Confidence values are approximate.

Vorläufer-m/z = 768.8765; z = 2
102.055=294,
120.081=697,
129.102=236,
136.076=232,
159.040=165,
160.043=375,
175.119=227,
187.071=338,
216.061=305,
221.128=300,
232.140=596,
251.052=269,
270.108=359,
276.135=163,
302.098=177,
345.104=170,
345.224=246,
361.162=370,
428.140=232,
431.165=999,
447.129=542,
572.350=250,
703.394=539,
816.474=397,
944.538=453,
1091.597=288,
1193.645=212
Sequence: [+43.0058]-DGETFQLMNLLGR (confidence 0.85)
Modifications: carbamylation on the N-terminus | Molecular formula: C65H105N19O22S | Matched intensity: 57% | Organism: Rattus norvegicus | Measured neutral mass: 1535.738 Da
Fragment assignments:
Imm-E	102.055
Imm-F	120.081
b1	159.040
y1	175.119
internal-GE	187.071
b2	216.061
y2	232.140
internal-FQ	276.135
b3	345.104
y3	345.224
b4-H2O	428.140
y5	572.350
y6	703.394
y7	816.474
y8	944.538
y9	1091.597

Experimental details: Organism(s): Rattus norvegicus. Experimental condition: method: nanoLC-MS/MS, data-dependent acquisition, label-free. Enzyme used for proteolysis: trypsin.